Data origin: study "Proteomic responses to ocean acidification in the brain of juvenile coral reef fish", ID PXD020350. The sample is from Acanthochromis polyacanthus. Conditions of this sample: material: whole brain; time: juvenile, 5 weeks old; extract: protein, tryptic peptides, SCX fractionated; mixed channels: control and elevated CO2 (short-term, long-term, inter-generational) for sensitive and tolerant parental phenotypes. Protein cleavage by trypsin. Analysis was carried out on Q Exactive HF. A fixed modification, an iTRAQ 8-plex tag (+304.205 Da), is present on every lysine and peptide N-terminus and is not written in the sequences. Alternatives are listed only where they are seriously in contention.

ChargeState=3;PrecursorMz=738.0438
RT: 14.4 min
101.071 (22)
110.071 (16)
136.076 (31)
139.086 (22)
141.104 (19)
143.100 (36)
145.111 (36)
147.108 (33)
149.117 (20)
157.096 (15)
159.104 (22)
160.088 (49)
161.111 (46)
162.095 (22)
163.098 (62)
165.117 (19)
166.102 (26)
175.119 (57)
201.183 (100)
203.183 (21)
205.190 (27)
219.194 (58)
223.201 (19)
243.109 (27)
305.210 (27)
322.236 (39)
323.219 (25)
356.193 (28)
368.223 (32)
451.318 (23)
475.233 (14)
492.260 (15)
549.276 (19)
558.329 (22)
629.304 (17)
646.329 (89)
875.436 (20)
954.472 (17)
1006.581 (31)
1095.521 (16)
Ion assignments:
- imm Q, 101.071
- imm Y, 136.076
- y1, 175.119
- internal GQG, 243.109
- tag ion, 305.210
- y4-17, 475.233
- y4, 492.260
- y5, 549.276
- b2-17, 558.329
- y6-17, 629.304
- y6, 646.329
- y8, 875.436
- y10, 1095.521
Candidate peptides:
1) NRPPYGQGYTQPGPGYR	90%
PTMs: only the fixed ones
Elemental formula: C92[13C]7H146N29[15N]O28
Cleavages seen: 6 of 16
From protein: Trafficking from ER to golgi regulator (A0A3Q1FGV3)
Position in protein: 392-408
Species: Acanthochromis polyacanthus
Observed mass: 2211.110 Da